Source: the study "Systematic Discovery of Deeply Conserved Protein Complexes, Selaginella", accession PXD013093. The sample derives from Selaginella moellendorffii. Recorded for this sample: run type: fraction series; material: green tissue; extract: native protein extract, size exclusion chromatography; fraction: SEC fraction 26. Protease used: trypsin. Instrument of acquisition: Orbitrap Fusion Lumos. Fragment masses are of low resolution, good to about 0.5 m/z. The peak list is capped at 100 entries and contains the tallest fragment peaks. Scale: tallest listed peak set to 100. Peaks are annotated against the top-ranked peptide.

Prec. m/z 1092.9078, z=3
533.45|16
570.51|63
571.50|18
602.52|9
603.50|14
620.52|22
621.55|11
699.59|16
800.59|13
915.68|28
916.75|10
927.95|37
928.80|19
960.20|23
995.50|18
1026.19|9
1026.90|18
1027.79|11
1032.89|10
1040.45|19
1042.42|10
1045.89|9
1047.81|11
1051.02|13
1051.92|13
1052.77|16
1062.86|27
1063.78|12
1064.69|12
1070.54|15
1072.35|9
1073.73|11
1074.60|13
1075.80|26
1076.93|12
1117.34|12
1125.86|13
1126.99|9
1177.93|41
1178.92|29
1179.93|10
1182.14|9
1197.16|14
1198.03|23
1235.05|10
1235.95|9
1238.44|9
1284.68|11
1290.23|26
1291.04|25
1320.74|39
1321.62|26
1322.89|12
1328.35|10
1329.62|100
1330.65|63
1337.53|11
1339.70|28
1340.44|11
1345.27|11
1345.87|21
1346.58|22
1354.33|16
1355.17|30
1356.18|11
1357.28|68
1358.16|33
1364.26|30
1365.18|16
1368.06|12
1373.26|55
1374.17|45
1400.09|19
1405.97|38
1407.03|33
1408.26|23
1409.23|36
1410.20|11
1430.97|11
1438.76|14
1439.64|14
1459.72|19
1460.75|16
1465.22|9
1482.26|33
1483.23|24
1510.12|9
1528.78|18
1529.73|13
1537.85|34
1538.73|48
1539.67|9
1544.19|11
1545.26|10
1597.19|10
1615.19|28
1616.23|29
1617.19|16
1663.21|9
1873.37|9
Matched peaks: 533.45 (b5); 570.51 (y6); 571.50 (y6 isotope); 602.52 (b6-H2O); 603.50 (b6-NH3); 620.52 (b6); 621.55 (b6 isotope); 699.59 (y7 or b7-H2O); 800.59 (y8); 915.68 (y9); 916.75 (y9 isotope); 927.95 (b9 or b19-H2O 2+); 1026.90 (b10); 1027.79 (b10 isotope); 1051.02 (b21 2+); 1062.86 (y10); 1063.78 (y10 isotope); 1125.86 (b11); 1126.99 (b11 isotope); 1177.93 (y11); 1329.62 (y26 2+); 1405.97 (y13); 1407.03 (y13 isotope); 1430.97 (b14); 1459.72 (b28 2+); 1465.22 (y29 2+); 1528.78 (b30-H2O 2+); 1544.19 (b15); 1545.26 (b15 isotope); 1615.19 (b16); 1616.23 (b16 isotope); 1663.21 (y16)
Interpretation: ANYLASPPLVVAYALAGTVDIDFDTEPIGVGK 0.99
Modified residues: none; Calculated mass: 3275.6966 Da; Precursor mass error: +1.5 ppm; Order taken from the database: A1-Y3, L4-A5, P7-V10, A12-A14, G17-V19, D20-I21, T25-E26, P27-I28, G29-K32